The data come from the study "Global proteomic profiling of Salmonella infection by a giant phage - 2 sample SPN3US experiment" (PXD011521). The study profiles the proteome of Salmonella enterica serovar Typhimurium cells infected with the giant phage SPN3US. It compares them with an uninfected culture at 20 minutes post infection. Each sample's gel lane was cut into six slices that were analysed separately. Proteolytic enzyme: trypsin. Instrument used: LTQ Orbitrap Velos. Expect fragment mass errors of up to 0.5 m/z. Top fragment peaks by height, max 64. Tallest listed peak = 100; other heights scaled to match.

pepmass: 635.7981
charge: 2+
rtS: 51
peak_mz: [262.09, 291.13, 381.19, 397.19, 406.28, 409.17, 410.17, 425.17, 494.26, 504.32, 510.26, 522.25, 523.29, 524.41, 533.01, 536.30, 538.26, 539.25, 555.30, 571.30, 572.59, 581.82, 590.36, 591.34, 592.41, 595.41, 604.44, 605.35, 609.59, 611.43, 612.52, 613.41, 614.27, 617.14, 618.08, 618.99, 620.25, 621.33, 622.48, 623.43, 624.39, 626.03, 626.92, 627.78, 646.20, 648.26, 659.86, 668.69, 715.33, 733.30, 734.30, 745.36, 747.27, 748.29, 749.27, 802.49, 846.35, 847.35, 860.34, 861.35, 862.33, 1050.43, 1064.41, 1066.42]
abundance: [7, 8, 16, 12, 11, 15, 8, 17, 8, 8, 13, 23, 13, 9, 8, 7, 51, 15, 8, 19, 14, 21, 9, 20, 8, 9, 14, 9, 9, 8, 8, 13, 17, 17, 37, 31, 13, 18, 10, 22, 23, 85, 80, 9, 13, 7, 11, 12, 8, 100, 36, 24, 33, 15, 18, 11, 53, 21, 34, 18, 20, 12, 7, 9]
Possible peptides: {"GFGFITP(+15.99)EDGSK": "favoured, 65%", "other": "outside chance, 35%"}
Precursor neutral mass: 1269.582 Da
Assignments:
m/z 291.13: y3+
m/z 406.28: y4+
m/z 648.26: y6+
m/z 749.27: y7+
m/z 862.33: y8+
m/z 1066.42: y10+
m/z 262.09: b3+
m/z 409.17: b4+
m/z 522.25: b5+
m/z 623.43: b6+
m/z 504.32: b5-H2O+
m/z 381.19: a4+
m/z 494.26: a5+